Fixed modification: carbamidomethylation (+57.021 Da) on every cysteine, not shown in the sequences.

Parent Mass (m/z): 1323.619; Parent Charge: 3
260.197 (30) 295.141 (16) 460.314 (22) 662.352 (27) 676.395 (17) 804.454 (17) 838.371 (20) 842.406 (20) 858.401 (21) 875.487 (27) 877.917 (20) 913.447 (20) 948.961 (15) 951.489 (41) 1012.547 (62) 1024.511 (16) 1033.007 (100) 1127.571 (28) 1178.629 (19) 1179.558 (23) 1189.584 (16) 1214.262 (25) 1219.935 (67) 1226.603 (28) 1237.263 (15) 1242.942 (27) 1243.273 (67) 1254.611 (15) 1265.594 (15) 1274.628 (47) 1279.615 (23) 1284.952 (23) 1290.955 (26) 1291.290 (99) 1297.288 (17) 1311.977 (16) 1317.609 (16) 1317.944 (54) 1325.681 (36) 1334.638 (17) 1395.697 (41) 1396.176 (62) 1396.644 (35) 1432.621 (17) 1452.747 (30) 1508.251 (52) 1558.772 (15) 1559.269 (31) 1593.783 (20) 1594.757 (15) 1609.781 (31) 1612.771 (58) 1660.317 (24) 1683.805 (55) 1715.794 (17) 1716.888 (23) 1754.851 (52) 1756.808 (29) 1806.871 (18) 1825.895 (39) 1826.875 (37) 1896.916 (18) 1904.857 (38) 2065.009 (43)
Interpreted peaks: [(260.197, "y(2)"), (460.314, "y(4)"), (662.352, "y(12)++"), (676.395, "y(6)"), (804.454, "y(7)"), (842.406, "y(15)++"), (875.487, "y(8)"), (877.917, "y(16)++"), (913.447, "y(17)++"), (948.961, "y(18)++"), (1012.547, "y(9)"), (1024.511, "y(20)-NH3++"), (1033.007, "y(20)++"), (1127.571, "y(10)"), (1189.584, "y(23)++"), (1219.935, "y(35)+++"), (1290.955, "precursor-H3PO4+++"), (1291.290, "precursor-H3PO4+++ isotope"), (1317.609, "precursor-H2O+++"), (1317.944, "precursor-NH3+++"), (1395.697, "y(27)++"), (1452.747, "y(13)"), (1508.251, "y(29)++"), (1558.772, "y(30)++"), (1559.269, "y(30)++ isotope"), (1594.757, "y(14)-H2O"), (1612.771, "y(14)"), (1683.805, "y(15)"), (1754.851, "y(16)"), (1806.871, "b(18)-H3PO4"), (1825.895, "y(17)"), (1896.916, "y(18)"), (1904.857, "b(18)"), (2065.009, "y(20)")]
ID: GSS[Phospho]PQNTTTPKPSVEGQQPAAAAACEPVDHAQSESILK
Reliability: tentative
Runners-up: GSSPQNT[Phospho]TTPKPSVEGQQPAAAAACEPVDHAQSESILK, doubtful; GS[Phospho]SPQNTTTPKPSVEGQQPAAAAACEPVDHAQSESILK, doubtful; GSSPQNTT[Phospho]TPKPSVEGQQPAAAAACEPVDHAQSESILK, doubtful
The fragments leave the site open.
Protein: Inverted formin-2 (INF2, Q27J81) | Position in protein: 370-407

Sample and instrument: The analysed material came from Homo sapiens. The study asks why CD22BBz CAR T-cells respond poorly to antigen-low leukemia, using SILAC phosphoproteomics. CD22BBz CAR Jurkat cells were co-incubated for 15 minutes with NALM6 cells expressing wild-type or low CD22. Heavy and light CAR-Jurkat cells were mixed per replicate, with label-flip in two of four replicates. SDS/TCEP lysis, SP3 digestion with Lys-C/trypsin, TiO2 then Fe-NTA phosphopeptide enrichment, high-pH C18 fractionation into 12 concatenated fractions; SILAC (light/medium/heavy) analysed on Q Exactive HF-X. Sample details: strain: Jurkat (CD22BBz CAR clone) co-incubated with NALM6; material: cells; time: 15 min co-incubation; extract: phosphopeptides (TiO2 and Fe-NTA enrichment); fraction: high pH fraction 11. Cleaved with trypsin. These are HCD spectra acquired on Q Exactive HF-X.